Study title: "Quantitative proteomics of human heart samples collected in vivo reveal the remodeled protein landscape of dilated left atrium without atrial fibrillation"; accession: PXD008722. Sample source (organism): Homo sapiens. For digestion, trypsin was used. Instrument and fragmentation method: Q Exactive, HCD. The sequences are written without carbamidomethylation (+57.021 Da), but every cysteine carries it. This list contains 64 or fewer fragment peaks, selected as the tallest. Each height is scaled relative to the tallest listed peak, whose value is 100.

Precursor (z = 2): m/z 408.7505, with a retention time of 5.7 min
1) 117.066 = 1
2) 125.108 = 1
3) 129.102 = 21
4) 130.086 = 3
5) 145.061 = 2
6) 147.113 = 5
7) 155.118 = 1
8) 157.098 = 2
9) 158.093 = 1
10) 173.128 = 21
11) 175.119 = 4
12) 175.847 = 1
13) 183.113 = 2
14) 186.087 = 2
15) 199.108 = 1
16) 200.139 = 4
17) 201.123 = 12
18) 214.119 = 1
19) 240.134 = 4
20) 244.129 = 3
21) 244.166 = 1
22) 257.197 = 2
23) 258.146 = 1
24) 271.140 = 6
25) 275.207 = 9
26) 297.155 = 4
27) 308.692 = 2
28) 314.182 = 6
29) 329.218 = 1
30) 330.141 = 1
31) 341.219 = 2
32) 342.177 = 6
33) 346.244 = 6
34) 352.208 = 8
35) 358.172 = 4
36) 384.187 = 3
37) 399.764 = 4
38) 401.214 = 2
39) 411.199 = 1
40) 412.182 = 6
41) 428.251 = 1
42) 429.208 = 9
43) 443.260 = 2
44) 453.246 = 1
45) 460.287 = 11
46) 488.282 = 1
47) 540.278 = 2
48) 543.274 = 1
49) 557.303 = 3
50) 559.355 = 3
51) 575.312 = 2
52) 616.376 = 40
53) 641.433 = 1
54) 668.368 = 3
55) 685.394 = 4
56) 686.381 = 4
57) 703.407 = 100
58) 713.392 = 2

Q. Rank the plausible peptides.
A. ISGVNAKK (very high, 99%)

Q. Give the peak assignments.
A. 147.113 y1, 275.207 y2, 346.244 y3, 460.287 y4, 559.355 y5, 616.376 y6, 308.692 y6++, 703.407 y7, 352.208 y7++, 201.123 b2, 258.146 b3, 129.102 y1-H2O, 130.086 y1-NH3, 257.197 y2-H2O, 329.218 y3-NH3, 443.260 y4-NH3, 685.394 y7-H2O, 686.381 y7-NH3, 183.113 b2-H2O, 240.134 b3-H2O, 453.246 b5-H2O, 173.128 a2, 117.066 int. SG-CO, 145.061 int. SG, 157.098 int. GV, 158.093 int. NA-CO, 186.087 int. NA, 200.139 int. AK, 214.119 int. VN, 244.129 int. SGV, 271.140 int. GVN, 314.182 int. NAK, 342.177 int. GVNA, 358.172 int. SGVN